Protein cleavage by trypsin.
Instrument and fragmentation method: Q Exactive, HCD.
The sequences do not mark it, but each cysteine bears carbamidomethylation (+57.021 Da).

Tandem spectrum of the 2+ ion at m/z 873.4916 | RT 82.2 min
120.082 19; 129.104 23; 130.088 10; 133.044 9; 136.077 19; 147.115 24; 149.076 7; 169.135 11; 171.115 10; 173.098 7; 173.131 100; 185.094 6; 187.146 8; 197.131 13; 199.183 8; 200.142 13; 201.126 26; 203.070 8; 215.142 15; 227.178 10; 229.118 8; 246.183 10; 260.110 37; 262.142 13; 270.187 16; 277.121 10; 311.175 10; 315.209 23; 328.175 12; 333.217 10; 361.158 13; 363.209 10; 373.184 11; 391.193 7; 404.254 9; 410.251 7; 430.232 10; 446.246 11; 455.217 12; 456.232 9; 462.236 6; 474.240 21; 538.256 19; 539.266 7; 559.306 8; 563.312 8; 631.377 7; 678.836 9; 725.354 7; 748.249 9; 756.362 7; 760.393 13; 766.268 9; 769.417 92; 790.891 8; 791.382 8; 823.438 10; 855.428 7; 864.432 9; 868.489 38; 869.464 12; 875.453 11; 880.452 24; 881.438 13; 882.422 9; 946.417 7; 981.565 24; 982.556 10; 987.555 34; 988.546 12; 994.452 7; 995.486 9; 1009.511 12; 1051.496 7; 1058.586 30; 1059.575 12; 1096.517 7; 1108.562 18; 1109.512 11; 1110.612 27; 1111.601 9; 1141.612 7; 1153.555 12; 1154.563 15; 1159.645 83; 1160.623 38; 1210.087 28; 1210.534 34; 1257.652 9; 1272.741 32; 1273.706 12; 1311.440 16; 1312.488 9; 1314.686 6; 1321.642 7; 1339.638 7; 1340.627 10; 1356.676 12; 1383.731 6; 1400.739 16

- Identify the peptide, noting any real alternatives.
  {"LTMQITALNENLGTVK": "99%"}

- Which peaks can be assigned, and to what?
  {"y1-H2O": 129.104, "y1-NH3": 130.088, "y1": 147.115, "a2": 187.146, "b2-H2O": 197.131, "b2": 215.142, "y2": 246.183, "b3-H2O": 328.175, "internal-TMQ": 361.158, "y4": 404.254, "a4": 446.246, "b4-H2O": 456.232, "b4": 474.240, "y6": 631.377, "y9": 987.555, "y10": 1058.586, "y11-H2O": 1141.612, "y11": 1159.645, "y12": 1272.741, "y13-NH3": 1383.731}
Looks chimeric with: SDDDGFEIVPIEDPAK, 2+, precursor 873.92. Ions: b2 203.070, y4 430.232, y7 769.417, y8 868.489, y9 981.565, y10 1110.612